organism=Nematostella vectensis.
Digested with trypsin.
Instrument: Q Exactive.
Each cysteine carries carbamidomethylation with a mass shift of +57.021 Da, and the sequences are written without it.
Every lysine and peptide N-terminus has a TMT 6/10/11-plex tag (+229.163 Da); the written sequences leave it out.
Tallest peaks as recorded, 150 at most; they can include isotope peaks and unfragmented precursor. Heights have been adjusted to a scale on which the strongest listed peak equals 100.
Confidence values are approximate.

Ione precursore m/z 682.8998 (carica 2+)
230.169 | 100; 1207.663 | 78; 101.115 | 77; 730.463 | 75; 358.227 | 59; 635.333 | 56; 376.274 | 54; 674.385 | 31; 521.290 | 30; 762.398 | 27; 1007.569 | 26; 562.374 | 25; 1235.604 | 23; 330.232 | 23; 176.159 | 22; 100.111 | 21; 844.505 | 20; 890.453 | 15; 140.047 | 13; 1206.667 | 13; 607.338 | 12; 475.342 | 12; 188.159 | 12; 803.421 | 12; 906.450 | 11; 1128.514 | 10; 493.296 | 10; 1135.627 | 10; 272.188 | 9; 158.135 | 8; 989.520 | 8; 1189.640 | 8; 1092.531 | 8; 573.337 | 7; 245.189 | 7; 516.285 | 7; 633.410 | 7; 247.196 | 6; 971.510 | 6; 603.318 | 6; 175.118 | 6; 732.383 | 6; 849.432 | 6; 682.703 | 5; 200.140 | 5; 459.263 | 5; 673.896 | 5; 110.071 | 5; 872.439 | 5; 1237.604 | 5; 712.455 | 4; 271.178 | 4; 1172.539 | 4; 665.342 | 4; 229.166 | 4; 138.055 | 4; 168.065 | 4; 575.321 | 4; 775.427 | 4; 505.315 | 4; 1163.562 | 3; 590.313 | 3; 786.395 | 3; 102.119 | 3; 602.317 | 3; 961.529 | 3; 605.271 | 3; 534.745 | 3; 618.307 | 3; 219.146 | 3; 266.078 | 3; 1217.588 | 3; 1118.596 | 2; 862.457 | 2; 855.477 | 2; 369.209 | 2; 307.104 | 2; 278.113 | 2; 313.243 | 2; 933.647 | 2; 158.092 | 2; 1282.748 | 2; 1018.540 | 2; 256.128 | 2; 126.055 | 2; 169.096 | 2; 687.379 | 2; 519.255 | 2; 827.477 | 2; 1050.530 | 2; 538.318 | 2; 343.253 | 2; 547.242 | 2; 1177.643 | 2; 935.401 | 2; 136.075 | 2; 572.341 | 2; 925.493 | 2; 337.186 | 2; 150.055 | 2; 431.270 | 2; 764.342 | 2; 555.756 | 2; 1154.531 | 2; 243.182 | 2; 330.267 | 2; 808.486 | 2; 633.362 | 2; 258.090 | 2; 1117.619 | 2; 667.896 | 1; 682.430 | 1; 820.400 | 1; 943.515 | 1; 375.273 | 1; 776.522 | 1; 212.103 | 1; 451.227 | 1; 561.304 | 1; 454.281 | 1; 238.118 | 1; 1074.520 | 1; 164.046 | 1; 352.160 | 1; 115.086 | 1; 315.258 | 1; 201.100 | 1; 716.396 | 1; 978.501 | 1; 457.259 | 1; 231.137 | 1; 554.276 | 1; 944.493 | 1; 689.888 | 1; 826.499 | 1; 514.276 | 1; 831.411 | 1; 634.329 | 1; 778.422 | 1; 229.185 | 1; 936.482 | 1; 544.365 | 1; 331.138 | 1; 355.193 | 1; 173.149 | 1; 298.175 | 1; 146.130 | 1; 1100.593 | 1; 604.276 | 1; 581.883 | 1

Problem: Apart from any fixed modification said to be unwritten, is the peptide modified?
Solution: Negative.

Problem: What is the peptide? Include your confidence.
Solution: QYNPASVK 99%

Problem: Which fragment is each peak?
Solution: y1 = 376.274, y2 = 475.342, y3 = 562.374, y4 = 633.410, y5 = 730.463, y6 = 844.505, y7 = 1007.569, b1 = 358.227, b2 = 521.290, b3 = 635.333, b4 = 732.383, b5 = 803.421, b6 = 890.453, b7 = 989.520, y3-H2O = 544.365, y5-H2O = 712.455, y6-H2O = 826.499, y6-NH3 = 827.477, b3-NH3 = 618.307, b5-NH3 = 786.395, b6-H2O = 872.439, b7-H2O = 971.510, a1 = 330.232, a2 = 493.296, a3 = 607.338, a5 = 775.427, a6 = 862.457, a7 = 961.529, prec-H2O++ = 673.896, prec-NH3++ = 674.385, internal PA = 169.096, internal NP = 212.103, internal PAS-H2O = 238.118, internal PAS = 256.128, internal YN = 278.113, internal PASV = 355.193, imm Y = 136.075, cleaved tag = 230.169

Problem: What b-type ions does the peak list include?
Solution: b1, b2, b3, b4, b5, b6 and b7.

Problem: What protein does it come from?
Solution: Hypoxanthine phosphoribosyltransferase (NEMVEDRAFT_v1g131270, A7STM7), residues 142 to 149.

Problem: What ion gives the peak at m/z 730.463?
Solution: m/z: 730.463 | Ion: y5 | Description: the last 5 residues (PASVK), charge 1+

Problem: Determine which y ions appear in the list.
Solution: y1, y2, y3, y4, y5, y6 and y7.